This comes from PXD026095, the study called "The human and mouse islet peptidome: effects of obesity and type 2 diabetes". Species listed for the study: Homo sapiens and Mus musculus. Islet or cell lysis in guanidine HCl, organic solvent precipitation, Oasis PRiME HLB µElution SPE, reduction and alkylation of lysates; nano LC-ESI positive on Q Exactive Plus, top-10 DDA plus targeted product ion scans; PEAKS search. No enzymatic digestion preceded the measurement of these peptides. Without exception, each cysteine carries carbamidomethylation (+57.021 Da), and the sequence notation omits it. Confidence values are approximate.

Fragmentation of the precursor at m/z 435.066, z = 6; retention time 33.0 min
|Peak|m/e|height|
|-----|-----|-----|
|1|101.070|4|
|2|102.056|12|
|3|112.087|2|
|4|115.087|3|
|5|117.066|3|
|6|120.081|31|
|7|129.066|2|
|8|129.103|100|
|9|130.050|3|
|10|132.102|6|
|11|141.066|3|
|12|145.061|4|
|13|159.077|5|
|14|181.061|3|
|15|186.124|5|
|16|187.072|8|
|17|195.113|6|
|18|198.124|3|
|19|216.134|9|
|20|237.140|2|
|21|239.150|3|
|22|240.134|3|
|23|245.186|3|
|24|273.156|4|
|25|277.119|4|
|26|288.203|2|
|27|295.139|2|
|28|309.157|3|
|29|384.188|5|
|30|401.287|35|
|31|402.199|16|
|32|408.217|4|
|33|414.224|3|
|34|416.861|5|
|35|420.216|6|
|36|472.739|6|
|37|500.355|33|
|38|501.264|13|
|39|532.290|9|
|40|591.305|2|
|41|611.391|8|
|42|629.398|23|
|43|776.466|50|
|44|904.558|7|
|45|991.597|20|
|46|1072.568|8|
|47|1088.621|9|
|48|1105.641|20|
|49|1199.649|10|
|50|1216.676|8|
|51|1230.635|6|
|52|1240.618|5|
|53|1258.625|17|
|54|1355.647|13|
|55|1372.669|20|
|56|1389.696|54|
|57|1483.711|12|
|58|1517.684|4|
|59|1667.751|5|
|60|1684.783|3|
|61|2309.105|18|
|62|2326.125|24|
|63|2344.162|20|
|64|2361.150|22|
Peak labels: 776.466 -> y6; 401.287 -> y3; 500.355 -> y4; 120.081 -> imm F; 629.398 -> y5; 2361.150 -> b21; 2344.162 -> b21-NH3; 1372.669 -> b13; 1105.641 -> y9; 991.597 -> y8; 1258.625 -> b12; 402.199 -> b4; 1355.647 -> b13-NH3; 501.264 -> b5; 1483.711 -> b14-NH3; 102.056 -> imm E; 1088.621 -> y9-NH3; 216.134 -> int SK; 532.290 -> int FEVR; 1072.568 -> b10; 611.391 -> y5-H2O; 1216.676 -> y10-NH3; 187.072 -> int GE; 904.558 -> y7; 1230.635 -> a12; 132.102 -> y1; 420.216 -> b12³⁺; 472.739 -> b9²⁺; 384.188 -> b4-H2O; 186.124 -> int GK; 159.077 -> int GE-CO; 1240.618 -> b12-H2O; 273.156 -> b3; 145.061 -> b2; 101.070 -> imm Q; 408.217 -> b8²⁺; 277.119 -> int FE; 117.066 -> a2; 245.186 -> y2; 198.124 -> int SK-H2O; 1684.783 -> b16-NH3; 112.087 -> imm R-NH3
Candidate: SGKEVKGEEKGENQNSKFEVRLL [0.99]
Elemental formula: C111H185N33O39
Share of listed intensity explained: 66%
Bond coverage: 18 of 22
Source protein: Secretogranin-1 (Chgb, P16014)
Residues: 64-86
Taxon: Mus musculus
Order taken from the database: S1-G2, K6-E8, G11-E12